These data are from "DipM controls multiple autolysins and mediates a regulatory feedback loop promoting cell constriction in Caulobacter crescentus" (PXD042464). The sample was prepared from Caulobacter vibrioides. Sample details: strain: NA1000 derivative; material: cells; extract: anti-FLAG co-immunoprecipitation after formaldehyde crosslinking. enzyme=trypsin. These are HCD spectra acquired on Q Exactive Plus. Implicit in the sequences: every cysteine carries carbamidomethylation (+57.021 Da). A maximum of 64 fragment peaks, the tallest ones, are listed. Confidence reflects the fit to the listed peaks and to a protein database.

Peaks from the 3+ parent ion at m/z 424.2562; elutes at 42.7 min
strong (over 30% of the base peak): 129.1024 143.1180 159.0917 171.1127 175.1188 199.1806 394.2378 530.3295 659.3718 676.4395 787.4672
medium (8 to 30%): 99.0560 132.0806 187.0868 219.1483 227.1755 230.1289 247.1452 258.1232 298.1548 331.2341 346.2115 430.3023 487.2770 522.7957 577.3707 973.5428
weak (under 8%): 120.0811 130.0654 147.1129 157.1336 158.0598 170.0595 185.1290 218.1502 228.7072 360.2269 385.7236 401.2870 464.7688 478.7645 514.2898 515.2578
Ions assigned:
y1 +R	175.1188
y3 +IL	401.2870
y4 +E	530.3295
y5 +E	659.3718
y6 +K	787.4672
y6^2	394.2378
y7 +W	973.5428
y7^2	487.2770
y8^2 +A	522.7957
b2 +LL	227.1755
y6-NH3^2	385.7236
y7-NH3^2	478.7645
a2	199.1806
internal-LA-CO	157.1336
internal-LA	185.1290
internal-AW-CO	230.1289
internal-AW	258.1232
internal-AWKE	515.2578
Imm-W	159.0917
Candidate peptides:
1. LLAWKEEILR (prob. 0.99)
Modified residues: none
Formula: C60H99N15O15
Theoretical neutral mass: 1269.7445 Da
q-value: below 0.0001
Source protein: RNA polymerase-binding transcription factor DksA (dksA, B8H0C0)
Location: 34-43
Protein's organism: Caulobacter vibrioides
Order taken from the database: none